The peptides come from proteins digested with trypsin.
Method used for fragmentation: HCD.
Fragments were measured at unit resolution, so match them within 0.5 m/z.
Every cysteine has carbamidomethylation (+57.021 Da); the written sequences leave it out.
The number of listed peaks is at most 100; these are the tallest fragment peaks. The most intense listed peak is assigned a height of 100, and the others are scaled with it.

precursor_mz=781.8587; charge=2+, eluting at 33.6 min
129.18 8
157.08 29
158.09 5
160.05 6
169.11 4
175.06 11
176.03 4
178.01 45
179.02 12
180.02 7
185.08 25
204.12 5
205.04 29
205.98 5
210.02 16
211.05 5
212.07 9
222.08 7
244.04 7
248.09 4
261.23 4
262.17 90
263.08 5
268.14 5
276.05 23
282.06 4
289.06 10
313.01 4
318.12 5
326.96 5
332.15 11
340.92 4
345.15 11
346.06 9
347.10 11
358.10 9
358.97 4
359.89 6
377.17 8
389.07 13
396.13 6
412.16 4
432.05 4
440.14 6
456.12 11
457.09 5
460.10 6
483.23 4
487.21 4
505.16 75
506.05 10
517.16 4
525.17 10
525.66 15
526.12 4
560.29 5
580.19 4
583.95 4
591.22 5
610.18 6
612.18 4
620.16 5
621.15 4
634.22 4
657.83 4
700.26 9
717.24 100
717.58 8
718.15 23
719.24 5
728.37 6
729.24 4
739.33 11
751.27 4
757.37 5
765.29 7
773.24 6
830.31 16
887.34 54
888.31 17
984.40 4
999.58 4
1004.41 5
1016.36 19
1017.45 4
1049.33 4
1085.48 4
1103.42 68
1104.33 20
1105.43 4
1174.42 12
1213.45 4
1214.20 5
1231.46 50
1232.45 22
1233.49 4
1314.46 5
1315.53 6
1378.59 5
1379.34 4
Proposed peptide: AIM[Oxidation]GASEGLPDGADSR
Confidence: almost certain
Alternative assignments: none
Theoretical neutral mass: 1561.7042 Da
Mass error: -0.9 ppm
Matched intensity: 57%
Backbone bonds with an ion: 13 of 15
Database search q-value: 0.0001
Residues whose order the peaks leave open: A1-I2, G12-A13
Marked peaks:
175.06 → y1
262.17 → y2
377.17 → y3
505.16 → y5
620.16 → y6
717.24 → y7
830.31 → y8
887.34 → y9
1016.36 → y10
1103.42 → y11
1174.42 → y12
1231.46 → y13
1378.59 → y14
185.08 → b2
332.15 → b3
389.07 → b4
460.10 → b5
244.04 → y2-18
487.21 → y5-18
700.26 → y7-17
1085.48 → y11-18
1213.45 → y13-18
157.08 → a2 or y1-18
506.05 → y5 iso1
888.31 → y9 iso1
1017.45 → y10 iso1
1104.33 → y11 iso1
1232.45 → y13 iso1